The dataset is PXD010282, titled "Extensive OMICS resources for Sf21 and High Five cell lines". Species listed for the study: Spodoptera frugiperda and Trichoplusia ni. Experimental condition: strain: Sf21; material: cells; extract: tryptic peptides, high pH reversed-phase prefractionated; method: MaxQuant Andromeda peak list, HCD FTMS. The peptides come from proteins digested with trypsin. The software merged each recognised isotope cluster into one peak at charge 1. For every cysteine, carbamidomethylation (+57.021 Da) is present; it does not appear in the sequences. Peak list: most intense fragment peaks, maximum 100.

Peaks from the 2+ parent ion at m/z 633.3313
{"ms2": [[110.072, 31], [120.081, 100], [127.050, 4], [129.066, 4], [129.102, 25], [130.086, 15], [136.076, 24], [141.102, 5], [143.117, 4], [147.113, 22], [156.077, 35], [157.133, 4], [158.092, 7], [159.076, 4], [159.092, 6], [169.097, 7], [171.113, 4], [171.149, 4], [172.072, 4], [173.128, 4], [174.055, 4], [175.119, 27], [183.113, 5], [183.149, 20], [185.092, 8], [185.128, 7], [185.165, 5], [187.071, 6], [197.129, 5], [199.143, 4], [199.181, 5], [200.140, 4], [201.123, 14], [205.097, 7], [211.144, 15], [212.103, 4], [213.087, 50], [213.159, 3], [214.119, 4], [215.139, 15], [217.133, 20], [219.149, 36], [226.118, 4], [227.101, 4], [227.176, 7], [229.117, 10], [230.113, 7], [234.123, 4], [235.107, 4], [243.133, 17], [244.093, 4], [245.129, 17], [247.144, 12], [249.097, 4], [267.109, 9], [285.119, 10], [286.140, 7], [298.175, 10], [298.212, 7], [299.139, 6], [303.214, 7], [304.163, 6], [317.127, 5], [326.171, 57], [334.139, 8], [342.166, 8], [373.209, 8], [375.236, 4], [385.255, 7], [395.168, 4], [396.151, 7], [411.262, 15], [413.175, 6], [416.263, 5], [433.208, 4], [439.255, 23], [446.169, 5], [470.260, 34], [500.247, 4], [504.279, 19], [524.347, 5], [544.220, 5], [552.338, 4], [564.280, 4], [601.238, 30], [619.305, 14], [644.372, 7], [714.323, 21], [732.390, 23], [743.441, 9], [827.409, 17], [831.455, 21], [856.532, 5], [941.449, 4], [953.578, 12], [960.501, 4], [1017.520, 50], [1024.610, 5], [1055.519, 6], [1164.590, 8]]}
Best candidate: LPDILIGMQEH
Chance of being right: 0.99
Monoisotopic mass: 1264.6486 Da
Precursor error: -0.4 ppm
Bond coverage: 9 of 10
Neutral mass: 1264.648 Da
Order not shown by the fragments: L1-P2
Peak labels:
- 110.072: imm. H
- 156.077: y1
- 183.149: a2
- 211.144: b2
- 267.109: y2-H2O
- 285.119: y2
- 298.175: a3
- 317.127: GMQ internal
- 326.171: b3
- 395.168: y3-H2O
- 396.151: y3-NH3
- 411.262: a4
- 413.175: y3
- 439.255: b4
- 446.169: GMQE internal
- 524.347: a5
- 544.220: y4
- 552.338: b5
- 601.238: y5
- 714.323: y6
- 827.409: y7
- 1055.519: y9